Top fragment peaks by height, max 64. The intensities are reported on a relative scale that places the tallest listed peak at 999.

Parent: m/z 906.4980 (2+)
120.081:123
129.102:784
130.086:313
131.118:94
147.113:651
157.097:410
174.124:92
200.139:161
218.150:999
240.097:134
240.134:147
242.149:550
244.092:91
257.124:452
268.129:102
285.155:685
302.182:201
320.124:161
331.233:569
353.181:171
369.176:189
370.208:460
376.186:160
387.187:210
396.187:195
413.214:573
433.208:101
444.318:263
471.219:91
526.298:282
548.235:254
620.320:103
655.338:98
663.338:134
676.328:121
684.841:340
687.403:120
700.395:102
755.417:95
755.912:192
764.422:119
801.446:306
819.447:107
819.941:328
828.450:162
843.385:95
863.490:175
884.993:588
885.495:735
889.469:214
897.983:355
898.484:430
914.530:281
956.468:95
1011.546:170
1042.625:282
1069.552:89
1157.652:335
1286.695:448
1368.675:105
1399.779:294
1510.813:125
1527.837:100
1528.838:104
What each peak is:
- y1, 147.113
- y2, 218.150
- y3, 331.233
- y4, 444.318
- y6, 687.403
- y7, 801.446
- y8, 914.530
- y9, 1042.625
- y10, 1157.652
- y11, 1286.695
- y12, 1399.779
- y12^2, 700.395
- y13, 1527.837
- y13^2, 764.422
- y14^2, 828.450
- b1, 157.097
- b2, 285.155
- b3, 413.214
- b4, 526.298
- b5, 655.338
- b8, 1011.546
- b10^2, 620.320
- b11, 1368.675
- b11^2, 684.841
- y1-17, 130.086
- y2-18, 200.139
- y13-17, 1510.813
- y13-18^2, 755.417
- y13-17^2, 755.912
- y14-18^2, 819.447
- y14-17^2, 819.941
- b2-17, 268.129
- b3-17, 396.187
- b11-17^2, 676.328
- a1, 129.102
- precursor-17^2, 897.983
- internal QL, 242.149
- internal NE, 244.092
- internal QQ, 257.124
- internal QQL, 370.208
- internal LNNE, 471.219
- precursor-17^2 iso1, 898.484
- y13 iso1, 1528.838
Likeliest peptide: [Carbamyl]-LQQLEDKLNNELLAK, probable, 85%
Modifications: carbamylation on the N-terminus
Calculated mass: 1810.9789 Da
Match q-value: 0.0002
Protein: Alpha-1-antiproteinase (SERPINA1, P34955)
Residues: 282-296
Order not fixed by the main ion series: none

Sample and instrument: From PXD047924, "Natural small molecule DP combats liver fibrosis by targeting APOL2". The origin of the sample is Homo sapiens. The sample: strain: LX-2; material: hepatic stellate cells (live-cell labeling); comparison: 20 µM DP-PT probe versus 20 µM DP-PT probe plus 100 µM DP. Digest: trypsin. The measurements used Q Exactive as the mass spectrometer and HCD for fragmentation.